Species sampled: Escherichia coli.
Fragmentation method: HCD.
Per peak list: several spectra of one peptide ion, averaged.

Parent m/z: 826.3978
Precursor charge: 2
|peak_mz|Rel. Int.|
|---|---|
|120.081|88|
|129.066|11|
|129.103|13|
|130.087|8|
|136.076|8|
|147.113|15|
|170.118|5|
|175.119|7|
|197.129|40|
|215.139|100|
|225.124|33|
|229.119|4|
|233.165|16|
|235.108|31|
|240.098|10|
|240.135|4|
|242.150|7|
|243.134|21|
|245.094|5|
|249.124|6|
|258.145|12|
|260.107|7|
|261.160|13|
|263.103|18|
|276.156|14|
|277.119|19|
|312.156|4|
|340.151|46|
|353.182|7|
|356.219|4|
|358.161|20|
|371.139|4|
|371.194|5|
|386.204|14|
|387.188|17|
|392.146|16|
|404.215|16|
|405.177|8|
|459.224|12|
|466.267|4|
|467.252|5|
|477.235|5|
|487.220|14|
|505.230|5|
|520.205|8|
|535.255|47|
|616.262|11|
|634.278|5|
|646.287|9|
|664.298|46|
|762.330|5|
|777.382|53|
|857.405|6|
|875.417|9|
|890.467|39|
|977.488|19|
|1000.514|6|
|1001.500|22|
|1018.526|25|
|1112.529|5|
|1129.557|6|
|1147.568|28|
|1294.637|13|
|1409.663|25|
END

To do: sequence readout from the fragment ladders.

The precursor at m/z 826.3978 with charge 2+ has a neutral mass of 1650.781 Da.

y ladder (C-terminus first), start = water + proton (19.018):
y1 147.113: +128.095 = K
y2 276.156: +129.043 = E
y3 404.215: +128.059 = Q
y4 535.255: +131.040 = M
y5 664.298: +129.043 = E
y6 777.382: +113.084 = L/I
y7 890.467: +113.085 = L/I
y8 1018.526: +128.059 = Q
y9 1147.568: +129.042 = E
y10 1294.637: +147.069 = F
y11 1409.663: +115.026 = D
Remaining mass between the last y ion and MH+: 242.13 = a gap that fits E + L/I, or K + N (order open)

b ladder as read from the N-terminus, with a proton (1.007) as the base:
b2 243.134: +242.127 = a gap that fits E + L/I, or K + N (order open)
b3 358.161: +115.027 = D
b4 505.230: +147.069 = F
b5 634.278: +129.048 = E
b6 762.330: +128.052 = Q
b7 875.417: +113.087 = L/I

These singly charged ions give only part of the sequence: [242.127 Da]DFEQLLEMQEK. Leu and Ile weigh the same, so both are written L.

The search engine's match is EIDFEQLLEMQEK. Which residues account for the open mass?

242.127: EI, 242.127 by calculation
Calculated mass 1650.781 Da; observed 1650.781 Da.

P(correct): 99%
Peaks accounted for:
215.139,a2
120.081,imm. F
777.382,y6
535.255,y4
664.298,y5
340.151,b3-18
890.467,y7
225.124,b2-18
235.108,DF-28 internal
1147.568,y9
1018.526,y8
1409.663,y11
1001.500,y8-17
243.134,b2
358.161,b3
277.119,FE internal
263.103,DF internal
387.188,y3-17
392.146,DFE internal
404.215,y3
147.113,y1
386.204,y3-18
276.156,y2
487.220,b4-18
129.103,y1-18
1294.637,y10
258.145,y2-18
616.262,b5-18
646.287,y5-18
875.417,b7
405.177,FEQ internal
130.087,y1-17
520.205,DFEQ internal
242.150,QL internal
260.107,MQ internal
353.182,EQL-18 internal
1129.557,y9-18
857.405,b7-18
249.124,FE-28 internal
1000.514,y8-18
477.235,a4
371.194,EQL internal
505.230,b4
762.330,b6
634.278,b5
356.219,LLE internal
229.119,ID internal